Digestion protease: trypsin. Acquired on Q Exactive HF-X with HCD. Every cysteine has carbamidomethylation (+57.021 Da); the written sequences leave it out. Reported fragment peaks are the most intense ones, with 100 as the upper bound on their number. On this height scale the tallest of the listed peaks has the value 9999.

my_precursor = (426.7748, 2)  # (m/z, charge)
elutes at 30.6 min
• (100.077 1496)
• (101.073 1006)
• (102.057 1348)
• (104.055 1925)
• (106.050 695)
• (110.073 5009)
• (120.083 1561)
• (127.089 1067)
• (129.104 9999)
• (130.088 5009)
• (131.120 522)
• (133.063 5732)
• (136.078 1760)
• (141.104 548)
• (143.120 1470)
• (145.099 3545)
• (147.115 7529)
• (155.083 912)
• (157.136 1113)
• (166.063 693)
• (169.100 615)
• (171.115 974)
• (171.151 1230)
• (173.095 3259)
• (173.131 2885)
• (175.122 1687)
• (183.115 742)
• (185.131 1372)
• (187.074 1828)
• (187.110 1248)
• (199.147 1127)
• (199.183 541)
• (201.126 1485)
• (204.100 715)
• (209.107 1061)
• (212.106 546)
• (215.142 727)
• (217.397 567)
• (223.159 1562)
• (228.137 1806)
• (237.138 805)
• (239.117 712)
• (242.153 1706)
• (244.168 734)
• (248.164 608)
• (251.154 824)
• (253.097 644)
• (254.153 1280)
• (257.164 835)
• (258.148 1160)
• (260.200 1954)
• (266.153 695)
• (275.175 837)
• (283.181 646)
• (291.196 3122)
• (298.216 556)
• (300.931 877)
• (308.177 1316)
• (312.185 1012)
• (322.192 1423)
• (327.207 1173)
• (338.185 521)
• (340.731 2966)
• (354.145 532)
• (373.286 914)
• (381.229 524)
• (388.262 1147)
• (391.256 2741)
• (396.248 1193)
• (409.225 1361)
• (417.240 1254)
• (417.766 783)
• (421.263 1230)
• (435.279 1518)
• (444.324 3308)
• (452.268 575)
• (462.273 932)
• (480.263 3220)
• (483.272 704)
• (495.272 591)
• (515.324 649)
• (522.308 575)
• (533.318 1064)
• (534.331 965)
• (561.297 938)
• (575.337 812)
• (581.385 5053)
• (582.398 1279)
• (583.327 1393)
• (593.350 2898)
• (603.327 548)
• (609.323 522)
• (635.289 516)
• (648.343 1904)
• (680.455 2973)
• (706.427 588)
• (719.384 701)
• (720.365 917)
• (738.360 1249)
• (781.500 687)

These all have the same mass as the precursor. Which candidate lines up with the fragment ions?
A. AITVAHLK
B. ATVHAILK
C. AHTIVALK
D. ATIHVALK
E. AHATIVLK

Chosen: B (ATVHAILK). The counts of b and y ions that match are 7 for A, 15 for B, 8 for C, 10 for D and 7 for E.

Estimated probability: 99%
Peak identities:
* 110.073 = immonium H
* 129.104 = y(1)-H2O
* 130.088 = y(1)-NH3
* 145.099 = a(2)
* 147.115 = y(1)
* 155.083 = b(2)-H2O
* 173.095 = b(2)
* 244.168 = a(3)
* 254.153 = b(3)-H2O
* 260.200 = y(2)
* 291.196 = y(5)++
* 298.216 = internal AIL
* 308.177 = internal VHA
* 322.192 = internal HAI
* 338.185 = internal TVH
* 340.731 = y(6)++
* 373.286 = y(3)
* 381.229 = a(4)
* 391.256 = y(7)++
* 409.225 = b(4)
* 417.766 = p-H2O++
* 421.263 = internal VHAI
* 435.279 = internal HAIL
* 444.324 = y(4)
* 452.268 = a(5)
* 480.263 = b(5)
* 575.337 = b(6)-H2O
* 581.385 = y(5)
* 593.350 = b(6)
* 680.455 = y(6)
* 706.427 = b(7)
* 781.500 = y(7)